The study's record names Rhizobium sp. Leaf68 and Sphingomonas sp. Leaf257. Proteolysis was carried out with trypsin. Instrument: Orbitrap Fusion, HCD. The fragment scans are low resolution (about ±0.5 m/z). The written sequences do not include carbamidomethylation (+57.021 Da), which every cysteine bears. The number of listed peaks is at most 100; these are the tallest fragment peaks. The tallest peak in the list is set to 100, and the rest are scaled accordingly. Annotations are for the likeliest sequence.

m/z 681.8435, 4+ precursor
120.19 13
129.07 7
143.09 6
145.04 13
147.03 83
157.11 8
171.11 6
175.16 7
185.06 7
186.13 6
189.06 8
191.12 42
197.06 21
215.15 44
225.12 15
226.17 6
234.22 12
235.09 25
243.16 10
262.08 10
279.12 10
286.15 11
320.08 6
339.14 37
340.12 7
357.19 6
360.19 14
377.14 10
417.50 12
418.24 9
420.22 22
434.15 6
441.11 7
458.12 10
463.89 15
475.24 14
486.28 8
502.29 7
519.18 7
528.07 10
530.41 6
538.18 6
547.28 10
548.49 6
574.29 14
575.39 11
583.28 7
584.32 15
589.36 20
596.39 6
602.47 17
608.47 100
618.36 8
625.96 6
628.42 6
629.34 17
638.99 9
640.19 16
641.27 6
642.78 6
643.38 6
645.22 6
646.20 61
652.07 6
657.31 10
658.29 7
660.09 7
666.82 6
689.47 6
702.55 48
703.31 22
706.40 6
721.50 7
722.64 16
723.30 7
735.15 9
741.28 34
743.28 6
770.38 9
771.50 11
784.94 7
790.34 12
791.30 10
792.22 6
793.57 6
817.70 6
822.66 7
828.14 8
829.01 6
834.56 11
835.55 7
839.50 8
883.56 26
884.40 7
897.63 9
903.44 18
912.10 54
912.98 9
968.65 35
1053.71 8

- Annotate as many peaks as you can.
  120.19 [imm. F]; 157.11 [y1-H2O]; 175.16 [y1]; 215.15 [a2]; 225.12 [b2-H2O]; 243.16 [b2]; 357.19 [b3]; 418.24 [y4]; 420.22 [y8²⁺]; 463.89 [y9²⁺]; 486.28 [b4-H2O]; 528.07 [y15³⁺]; 584.32 [y12²⁺]; 608.47 [y18³⁺]; 645.22 [y6]; 646.20 [y19³⁺]; 702.55 [y7]; 741.28 [y22³⁺]; 790.34 [y23³⁺]; 839.50 [y8]; 883.56 [y17²⁺]; 912.10 [y18²⁺]; 968.65 [y19²⁺]; 1053.71 [y21²⁺]

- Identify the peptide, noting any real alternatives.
  #1 EINFDGIIGPSHNYAGLSHGNLAATR (99%)

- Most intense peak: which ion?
  The peak at m/z 608.47 belongs to y18³⁺, i.e. the last 18 residues (GPSHNYAGLSHGNLAATR), charge 3+.

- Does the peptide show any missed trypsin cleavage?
  Zero missed sites.

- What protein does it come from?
  N-succinylarginine dihydrolase (astB, A0A147J8A6, Sphingomonas sanguinis), residues 4 to 29; number of other genes with the same peptide: 4.

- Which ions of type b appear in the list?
  b2 and b3.